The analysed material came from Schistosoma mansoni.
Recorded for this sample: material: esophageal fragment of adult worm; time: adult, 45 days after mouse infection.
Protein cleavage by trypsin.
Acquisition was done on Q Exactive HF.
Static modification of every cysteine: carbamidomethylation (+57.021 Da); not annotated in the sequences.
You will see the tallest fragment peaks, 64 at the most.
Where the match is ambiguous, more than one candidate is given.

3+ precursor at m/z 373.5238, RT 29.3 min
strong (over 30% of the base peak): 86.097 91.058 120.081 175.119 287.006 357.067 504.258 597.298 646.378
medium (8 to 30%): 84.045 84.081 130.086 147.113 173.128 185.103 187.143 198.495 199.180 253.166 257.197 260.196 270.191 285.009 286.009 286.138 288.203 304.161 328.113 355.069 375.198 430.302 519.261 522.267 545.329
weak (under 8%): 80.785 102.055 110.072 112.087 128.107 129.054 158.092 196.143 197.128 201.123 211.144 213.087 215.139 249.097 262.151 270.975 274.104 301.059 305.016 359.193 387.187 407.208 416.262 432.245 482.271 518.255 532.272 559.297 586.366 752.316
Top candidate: LRPN[+0.9840]DFAER [almost certain, 98%]
Molecular formula: C48H75N15O16; Matched intensity: 38%; Backbone bonds with an ion: 7 of 8
Fragment matches: 84.045 = E-H2O immonium, 86.097 = L/I immonium, 102.055 = E immonium, 112.087 = R-NH3 immonium, 120.081 = F immonium, 158.092 = y1-NH3, 175.119 = y1, 253.166 = b2-NH3, 270.191 = b2, 304.161 = y2, 328.113 = internal PN[+0.9840]D, 375.198 = y3, 482.271 = b4, 504.258 = y4-H2O, 522.267 = y4, 597.298 = b5, 752.316 = y6